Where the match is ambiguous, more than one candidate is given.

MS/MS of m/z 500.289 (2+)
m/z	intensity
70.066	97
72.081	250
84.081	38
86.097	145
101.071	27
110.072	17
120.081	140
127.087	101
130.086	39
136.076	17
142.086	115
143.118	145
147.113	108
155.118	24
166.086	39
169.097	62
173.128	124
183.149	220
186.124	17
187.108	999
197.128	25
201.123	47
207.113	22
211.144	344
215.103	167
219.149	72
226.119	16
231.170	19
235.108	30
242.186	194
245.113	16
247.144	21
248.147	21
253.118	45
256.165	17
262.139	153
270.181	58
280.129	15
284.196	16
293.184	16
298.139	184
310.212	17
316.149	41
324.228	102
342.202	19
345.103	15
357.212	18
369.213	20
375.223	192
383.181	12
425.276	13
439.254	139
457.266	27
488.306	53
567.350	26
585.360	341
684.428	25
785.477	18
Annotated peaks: 70.066 is Imm-P, 72.081 is Imm-V, 84.081 is Imm-K-NH3, 86.097 is Imm-L/I, 130.086 is y1-NH3, 147.113 is y1, 173.128 is int VT-CO, 183.149 is int PL-CO, 187.108 is a2, 197.128 is int VP, 201.123 is int VT, 211.144 is int PL, 215.103 is b2, 245.113 is y2-NH3, 262.139 is y2, 293.184 is y5 2+, 298.139 is b3-H2O, 310.212 is int VPL, 316.149 is b3, 324.228 is int PLL, 342.202 is int LLD, 357.212 is y3-H2O, 375.223 is y3, 439.254 is int PLLD, 488.306 is y4, 567.350 is y5-H2O, 585.360 is y5, 684.428 is y6, 785.477 is y7
Call: DVTVPLLDK - 0.99
PTMs: none
Elemental formula: C45H78N10O15
Cleavages seen: 7 of 8
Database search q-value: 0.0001
Species: Saccharomyces cerevisiae
Precursor neutral mass: 998.563 Da
Residues the ladder does not order: D1-V2

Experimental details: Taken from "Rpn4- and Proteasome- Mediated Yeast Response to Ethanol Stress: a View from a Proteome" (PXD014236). Organism of origin: Saccharomyces cerevisiae. Baker's yeast strains (wild type, RPN4 deletion, and reduced-proteasome PRE1 promoter mutant) were exposed briefly to ethanol. The proteomes were compared to see how the ubiquitin-proteasome system and Rpn4 shape the ethanol stress response. The peptides come from proteins digested with trypsin. The instrument in this experiment was Q Exactive HF.